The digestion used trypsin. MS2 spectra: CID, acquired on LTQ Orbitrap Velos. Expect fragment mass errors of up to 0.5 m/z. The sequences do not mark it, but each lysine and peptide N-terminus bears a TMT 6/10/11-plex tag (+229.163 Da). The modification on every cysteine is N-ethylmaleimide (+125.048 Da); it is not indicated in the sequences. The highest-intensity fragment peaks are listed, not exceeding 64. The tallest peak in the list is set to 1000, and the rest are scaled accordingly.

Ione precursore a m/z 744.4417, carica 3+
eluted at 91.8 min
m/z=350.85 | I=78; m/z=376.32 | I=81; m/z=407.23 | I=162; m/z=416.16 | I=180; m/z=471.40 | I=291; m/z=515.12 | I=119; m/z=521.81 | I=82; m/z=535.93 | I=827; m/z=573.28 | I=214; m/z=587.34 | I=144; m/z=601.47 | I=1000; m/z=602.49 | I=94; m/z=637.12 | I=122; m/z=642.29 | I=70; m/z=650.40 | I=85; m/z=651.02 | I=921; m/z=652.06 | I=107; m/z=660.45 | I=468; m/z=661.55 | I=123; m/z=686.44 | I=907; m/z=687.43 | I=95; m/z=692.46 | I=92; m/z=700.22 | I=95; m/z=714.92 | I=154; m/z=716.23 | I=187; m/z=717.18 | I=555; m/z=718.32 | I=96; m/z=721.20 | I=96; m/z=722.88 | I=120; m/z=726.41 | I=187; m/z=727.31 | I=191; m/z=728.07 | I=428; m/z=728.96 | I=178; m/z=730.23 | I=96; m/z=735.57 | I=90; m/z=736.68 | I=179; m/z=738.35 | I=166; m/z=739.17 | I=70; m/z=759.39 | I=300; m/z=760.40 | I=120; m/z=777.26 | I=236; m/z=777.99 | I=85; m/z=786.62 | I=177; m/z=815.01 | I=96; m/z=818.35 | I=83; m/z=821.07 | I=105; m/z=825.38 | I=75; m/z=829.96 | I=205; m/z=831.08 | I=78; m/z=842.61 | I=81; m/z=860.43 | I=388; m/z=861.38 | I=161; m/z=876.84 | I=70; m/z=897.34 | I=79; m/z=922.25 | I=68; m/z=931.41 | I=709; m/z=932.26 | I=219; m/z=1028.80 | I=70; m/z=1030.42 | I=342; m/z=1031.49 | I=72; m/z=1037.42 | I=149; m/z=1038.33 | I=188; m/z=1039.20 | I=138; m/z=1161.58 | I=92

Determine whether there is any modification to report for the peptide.
No modifications to list.

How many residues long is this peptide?
Residues: 16.

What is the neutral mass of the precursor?
Neutral mass: 2230.303 Da; formula: (m/z − 1.00728) × 3.

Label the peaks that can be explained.
601.47 b6++
651.02 b7++
686.44 b8++
535.93 b5++
931.41 y9
660.45 y6
728.07 b9-H2O++
860.43 y8
1030.42 y10
759.39 y7
471.40 b4++
932.26 y9 iso1
573.28 y5
829.96 b11++
786.62 b10++
407.23 b3++
861.38 y8 iso1
587.34 b1
661.55 y6 iso1
760.40 y7 iso1
821.07 b11-H2O++
1161.58 y11
350.85 b2++
1031.49 y10 iso1
642.29 y6-H2O

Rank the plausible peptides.
KILQEMVATVSPGMIR
P(correct): 0.99

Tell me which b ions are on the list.
b1, b2, b3, b4, b5, b6, b7, b8, b10 and b11.

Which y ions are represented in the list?
y5, y6, y7, y8, y9, y10 and y11.

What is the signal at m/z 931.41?
At m/z 931.41 the ion is y9, which denotes the last 9 residues (ATVSPGMIR), charge 1+.

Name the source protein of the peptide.
Glycerol-3-phosphate acyltransferase 1, mitochondrial (Gpam, Q61586), residues 172 to 187.